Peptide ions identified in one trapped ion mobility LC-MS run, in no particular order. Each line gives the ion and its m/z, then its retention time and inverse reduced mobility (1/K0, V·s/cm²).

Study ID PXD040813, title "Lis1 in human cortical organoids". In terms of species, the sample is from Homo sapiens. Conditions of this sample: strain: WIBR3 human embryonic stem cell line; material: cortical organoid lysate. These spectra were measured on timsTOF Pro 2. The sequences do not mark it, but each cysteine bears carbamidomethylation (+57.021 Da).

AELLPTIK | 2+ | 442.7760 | 42.7 min | 0.778
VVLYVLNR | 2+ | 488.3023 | 46.8 min | 0.806
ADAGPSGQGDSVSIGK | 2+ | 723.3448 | 19.9 min | 0.938
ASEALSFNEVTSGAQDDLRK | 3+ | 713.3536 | 48.2 min | 0.911
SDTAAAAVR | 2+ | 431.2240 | 6.3 min | 0.734
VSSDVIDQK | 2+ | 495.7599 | 14.5 min | 0.790
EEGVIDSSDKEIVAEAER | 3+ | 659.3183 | 42.6 min | 0.821
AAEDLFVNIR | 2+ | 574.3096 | 52.6 min | 0.861
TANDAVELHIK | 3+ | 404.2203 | 23.9 min | 0.705
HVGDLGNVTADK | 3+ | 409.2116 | 17.4 min | 0.725
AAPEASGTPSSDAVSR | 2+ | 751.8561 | 15.4 min | 0.960
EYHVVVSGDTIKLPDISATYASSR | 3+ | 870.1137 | 66.3 min | 1.122
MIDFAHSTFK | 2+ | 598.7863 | 40.2 min | 0.896
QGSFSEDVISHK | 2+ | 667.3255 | 22.8 min | 0.926
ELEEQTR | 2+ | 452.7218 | 4.3 min | 0.775
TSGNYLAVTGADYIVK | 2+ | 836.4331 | 56.1 min | 1.019
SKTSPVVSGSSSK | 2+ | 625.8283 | 3.8 min | 0.882
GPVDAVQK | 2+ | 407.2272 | 9.4 min | 0.722
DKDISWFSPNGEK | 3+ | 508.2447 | 41.5 min | 0.738
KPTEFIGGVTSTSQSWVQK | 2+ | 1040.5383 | 48.0 min | 1.145
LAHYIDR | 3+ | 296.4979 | 10.2 min | 0.664
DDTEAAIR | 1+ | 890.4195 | 11.4 min | 1.238
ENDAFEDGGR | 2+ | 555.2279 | 11.7 min | 0.807
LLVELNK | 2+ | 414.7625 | 34.9 min | 0.735
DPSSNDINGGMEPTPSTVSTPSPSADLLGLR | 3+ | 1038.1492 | 70.0 min | 1.013
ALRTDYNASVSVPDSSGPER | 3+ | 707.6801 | 35.3 min | 0.830
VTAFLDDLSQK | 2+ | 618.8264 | 49.8 min | 0.889